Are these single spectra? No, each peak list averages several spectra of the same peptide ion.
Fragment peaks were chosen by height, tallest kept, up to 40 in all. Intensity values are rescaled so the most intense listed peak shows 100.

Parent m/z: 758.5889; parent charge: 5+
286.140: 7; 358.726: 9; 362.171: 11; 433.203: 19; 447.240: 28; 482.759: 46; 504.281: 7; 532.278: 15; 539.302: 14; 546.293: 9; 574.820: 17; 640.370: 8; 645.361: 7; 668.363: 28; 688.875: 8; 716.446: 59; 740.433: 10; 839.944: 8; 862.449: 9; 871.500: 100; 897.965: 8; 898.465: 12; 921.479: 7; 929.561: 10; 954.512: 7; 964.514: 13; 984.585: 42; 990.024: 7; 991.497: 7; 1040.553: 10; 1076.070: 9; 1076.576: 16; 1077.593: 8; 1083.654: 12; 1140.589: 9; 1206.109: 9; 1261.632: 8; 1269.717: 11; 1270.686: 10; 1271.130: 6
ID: IRHNFPQAIAVEMEATAIAHVC(cam)HN(deam)FN(deam)VPFVVVR 0.90
Modified residues: carbamidomethylation on C22, deamidation on N24 and deamidation on N26
Calculated mass: 3787.9079 Da
Cleavages seen: 7 of 32
Protein: 5'-methylthioadenosine/S-adenosylhomocysteine nucleosidase (mtnN, P0AF12)
Residues: 161-193
Organism: Escherichia coli
Order taken from the database: I1-F5, P6-Q7, V11-E12, M13-V27, P28-R33
Assignments: y6 = 716.446, b8++ = 482.759, b7++ = 447.240, b5 = 668.363, b10++ = 574.820, b9++ = 539.302, b8 = 964.514, int. FN(deam)V = 362.171, y6++ = 358.726, b9 = 1077.593, b12++ = 688.875, a5 = 640.370

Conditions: This one is from Escherichia coli. The data were collected using HCD fragmentation.